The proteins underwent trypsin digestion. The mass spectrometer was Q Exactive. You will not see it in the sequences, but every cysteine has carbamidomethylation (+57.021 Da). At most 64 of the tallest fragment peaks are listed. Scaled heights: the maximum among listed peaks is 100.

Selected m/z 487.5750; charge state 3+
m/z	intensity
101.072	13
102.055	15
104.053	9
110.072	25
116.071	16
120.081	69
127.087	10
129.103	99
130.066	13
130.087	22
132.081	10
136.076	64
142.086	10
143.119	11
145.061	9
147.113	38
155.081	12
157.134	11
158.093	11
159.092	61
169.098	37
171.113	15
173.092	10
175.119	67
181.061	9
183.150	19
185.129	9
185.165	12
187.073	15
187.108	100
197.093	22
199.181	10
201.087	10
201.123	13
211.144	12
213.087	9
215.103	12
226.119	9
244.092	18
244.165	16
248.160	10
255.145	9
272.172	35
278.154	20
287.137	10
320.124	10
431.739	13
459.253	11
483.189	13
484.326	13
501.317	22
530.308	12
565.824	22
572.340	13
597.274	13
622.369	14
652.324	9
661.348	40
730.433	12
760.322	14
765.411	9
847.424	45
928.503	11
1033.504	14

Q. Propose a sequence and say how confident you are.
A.
- IGEGAWWCTKPR (99%)

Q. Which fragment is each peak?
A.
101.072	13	none
102.055	15	Imm-E
104.053	9	none
110.072	25	none
116.071	16	none
120.081	69	none
127.087	10	none
129.103	99	none
130.066	13	none
130.087	22	none
132.081	10	none
136.076	64	none
142.086	10	none
143.119	11	a2
145.061	9	none
147.113	38	none
155.081	12	none
157.134	11	none
158.093	11	y1-NH3
159.092	61	Imm-W
169.098	37	none
171.113	15	b2
173.092	10	none
175.119	67	y1
181.061	9	none
183.150	19	none
185.129	9	none
185.165	12	none
187.073	15	none
187.108	100	none
197.093	22	none
199.181	10	none
201.087	10	none
201.123	13	none
211.144	12	none
213.087	9	none
215.103	12	none
226.119	9	none
244.092	18	internal-GEG
244.165	16	none
248.160	10	none
255.145	9	y2-NH3
272.172	35	y2
278.154	20	none
287.137	10	none
320.124	10	none
431.739	13	none
459.253	11	none
483.189	13	none
484.326	13	none
501.317	22	y4
530.308	12	none
565.824	22	none
572.340	13	none
597.274	13	none
622.369	14	none
652.324	9	none
661.348	40	y5
730.433	12	none
760.322	14	none
765.411	9	none
847.424	45	y6
928.503	11	none
1033.504	14	y7

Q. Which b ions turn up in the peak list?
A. b2.

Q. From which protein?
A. Uncharacterized protein (NCU02399, Q7S4N6), residues 345 to 356.